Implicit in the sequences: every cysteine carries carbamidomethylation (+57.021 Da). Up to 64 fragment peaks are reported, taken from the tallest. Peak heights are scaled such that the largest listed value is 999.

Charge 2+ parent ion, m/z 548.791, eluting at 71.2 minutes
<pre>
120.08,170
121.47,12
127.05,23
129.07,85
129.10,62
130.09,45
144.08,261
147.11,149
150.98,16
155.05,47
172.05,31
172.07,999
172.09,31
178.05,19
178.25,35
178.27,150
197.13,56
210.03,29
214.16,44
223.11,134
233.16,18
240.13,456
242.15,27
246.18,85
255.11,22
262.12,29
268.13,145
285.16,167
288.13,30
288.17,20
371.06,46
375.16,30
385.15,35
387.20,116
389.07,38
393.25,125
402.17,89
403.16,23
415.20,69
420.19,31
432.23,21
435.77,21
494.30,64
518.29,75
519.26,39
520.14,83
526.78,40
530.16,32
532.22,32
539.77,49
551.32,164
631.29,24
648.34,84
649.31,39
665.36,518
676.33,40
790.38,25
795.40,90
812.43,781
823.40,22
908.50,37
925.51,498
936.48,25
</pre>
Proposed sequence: (+43.01)-QIFNGTFVK (moderate, 80%)
Measured neutral mass: 1095.567 Da
Fragment assignments:
immonium F: 120.08
y1-H2O: 129.10
y1-NH3: 130.09
a1: 144.08
y1: 147.11
b1: 172.07
y2: 246.18
int. FN: 262.12
b2-NH3: 268.13
b2: 285.16
y3: 393.25
b3-NH3: 415.20
int. FNGT: 420.19
b3: 432.23
y4: 494.30
y5: 551.32
y6-NH3: 648.34
y6: 665.36
y7-NH3: 795.40
y7: 812.43
y8: 925.51

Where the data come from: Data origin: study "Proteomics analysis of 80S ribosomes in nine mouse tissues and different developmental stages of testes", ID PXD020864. This sample is of Mus musculus origin. The sample: material: kidney; time: adult; extract: 80S ribosome (monosome) proteins. Digestion of the proteins employed trypsin. Instrument: Orbitrap Fusion Lumos; fragmentation: HCD.